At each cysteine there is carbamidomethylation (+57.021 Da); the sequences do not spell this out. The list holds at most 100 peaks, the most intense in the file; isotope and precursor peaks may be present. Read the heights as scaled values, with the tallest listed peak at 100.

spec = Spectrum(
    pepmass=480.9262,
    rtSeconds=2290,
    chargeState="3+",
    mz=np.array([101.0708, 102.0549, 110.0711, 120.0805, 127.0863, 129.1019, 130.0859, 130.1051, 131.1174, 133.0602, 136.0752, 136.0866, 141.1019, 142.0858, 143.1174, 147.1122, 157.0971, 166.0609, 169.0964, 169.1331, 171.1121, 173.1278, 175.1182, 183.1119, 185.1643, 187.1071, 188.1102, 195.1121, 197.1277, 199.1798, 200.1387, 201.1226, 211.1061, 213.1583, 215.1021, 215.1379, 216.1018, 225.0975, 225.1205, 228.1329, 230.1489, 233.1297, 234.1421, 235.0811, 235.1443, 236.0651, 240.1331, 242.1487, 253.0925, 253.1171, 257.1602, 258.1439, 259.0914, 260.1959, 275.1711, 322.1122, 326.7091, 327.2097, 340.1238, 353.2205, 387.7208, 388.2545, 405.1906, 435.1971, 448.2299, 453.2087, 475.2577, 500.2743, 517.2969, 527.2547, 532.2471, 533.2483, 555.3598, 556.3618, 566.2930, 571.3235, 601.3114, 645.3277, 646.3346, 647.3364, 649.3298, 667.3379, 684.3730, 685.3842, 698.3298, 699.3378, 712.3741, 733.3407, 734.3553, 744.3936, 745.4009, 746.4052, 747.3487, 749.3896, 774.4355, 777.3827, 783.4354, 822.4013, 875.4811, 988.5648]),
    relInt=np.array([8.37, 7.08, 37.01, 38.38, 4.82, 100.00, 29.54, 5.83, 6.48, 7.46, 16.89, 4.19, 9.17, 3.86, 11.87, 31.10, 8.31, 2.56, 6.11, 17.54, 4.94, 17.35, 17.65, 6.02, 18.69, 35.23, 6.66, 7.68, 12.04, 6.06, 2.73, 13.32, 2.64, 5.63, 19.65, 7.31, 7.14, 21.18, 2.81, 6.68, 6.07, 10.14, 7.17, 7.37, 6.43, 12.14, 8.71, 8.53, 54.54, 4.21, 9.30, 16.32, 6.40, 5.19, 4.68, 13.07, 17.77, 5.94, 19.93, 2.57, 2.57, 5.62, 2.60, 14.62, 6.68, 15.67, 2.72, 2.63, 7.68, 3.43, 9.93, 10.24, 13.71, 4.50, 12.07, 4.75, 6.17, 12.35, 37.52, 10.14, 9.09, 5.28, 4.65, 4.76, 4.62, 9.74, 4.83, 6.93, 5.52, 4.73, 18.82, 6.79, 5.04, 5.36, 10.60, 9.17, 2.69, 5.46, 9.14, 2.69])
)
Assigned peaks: 147.11 -> y1 | 275.17 -> y2 | 388.25 -> y3 | 517.30 -> y4 | 646.33 -> y5 | 774.44 -> y6 | 387.72 -> y6^2 | 875.48 -> y7 | 988.56 -> y8 | 253.09 -> b2 | 340.12 -> b3 | 453.21 -> b4 | 566.29 -> b5 | 667.34 -> b6 | 129.10 -> y1-H2O | 130.09 -> y1-NH3 | 257.16 -> y2-H2O | 258.14 -> y2-NH3 | 500.27 -> y4-NH3 | 235.08 -> b2-H2O | 322.11 -> b3-H2O | 435.20 -> b4-H2O | 649.33 -> b6-H2O | 225.10 -> a2 | 101.07 -> Q immonium | 102.05 -> E immonium | 110.07 -> H immonium | 130.11 -> y1-H2O M+1 | 647.34 -> y5 M+1
Proposed peptide: DHSLLTKEEIQK
Certainty: firm
PTMs: none
Calculated mass: 1439.7620 Da
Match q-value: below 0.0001
Protein: Ras GTPase-activating-like protein IQGAP1,Ras GTPase-activating-like protein IQGAP3,Ras GTPase-activating-like protein IQGAP2 (MEDL_30399, A0A8S3S8P5)
Organism: Mytilus edulis
Measured neutral mass: 1439.757 Da
Residues whose order the peaks leave open: D1-H2

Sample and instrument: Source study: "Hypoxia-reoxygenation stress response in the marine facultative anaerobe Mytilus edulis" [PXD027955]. Biological source: Mytilus edulis. Sample details: material: digestive gland mitochondria; extract: phosphoprotein enrichment; treatment: normoxic control. Enzyme used for proteolysis: trypsin. Instrument: Q Exactive.